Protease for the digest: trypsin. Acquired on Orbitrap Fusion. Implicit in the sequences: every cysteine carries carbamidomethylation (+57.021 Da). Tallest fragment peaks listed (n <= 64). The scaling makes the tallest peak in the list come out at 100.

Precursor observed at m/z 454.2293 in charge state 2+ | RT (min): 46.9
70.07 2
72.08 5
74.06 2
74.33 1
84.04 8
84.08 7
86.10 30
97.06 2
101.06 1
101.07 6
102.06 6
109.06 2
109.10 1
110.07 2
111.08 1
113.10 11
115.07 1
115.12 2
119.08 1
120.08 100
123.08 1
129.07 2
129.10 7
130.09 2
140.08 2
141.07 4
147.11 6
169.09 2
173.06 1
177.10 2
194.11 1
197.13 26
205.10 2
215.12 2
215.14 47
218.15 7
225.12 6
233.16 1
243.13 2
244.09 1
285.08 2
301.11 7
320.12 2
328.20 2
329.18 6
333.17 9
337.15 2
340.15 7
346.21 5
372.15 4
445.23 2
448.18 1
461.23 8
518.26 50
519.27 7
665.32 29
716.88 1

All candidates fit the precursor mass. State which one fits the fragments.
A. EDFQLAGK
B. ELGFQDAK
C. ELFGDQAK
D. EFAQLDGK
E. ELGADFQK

Candidate C: ELFGDQAK. In terms of matched b and y ions, the counts are 1 for A, 6 for B, 8 for C, 1 for D and 4 for E.

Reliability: very strong
Annotated peaks:
120.08,imm F
518.26,y5
215.14,a2
86.10,imm L/I
665.32,y6
333.17,y6^2
461.23,y4
84.04,imm E-H2O
129.10,y1-H2O
218.15,y2
301.11,int(GDQ)
84.08,imm K-NH3
147.11,y1
102.06,a1
101.07,imm Q
329.18,y3-NH3
225.12,b2-H2O
346.21,y3
372.15,int(GDQA)
243.13,b2
320.12,int(FGD)
205.10,int(FG)
130.09,y1-NH3
328.20,y3-H2O
177.10,int(FG-CO)
244.09,int(DQ)
448.18,int(FGDQ)
173.06,int(GD)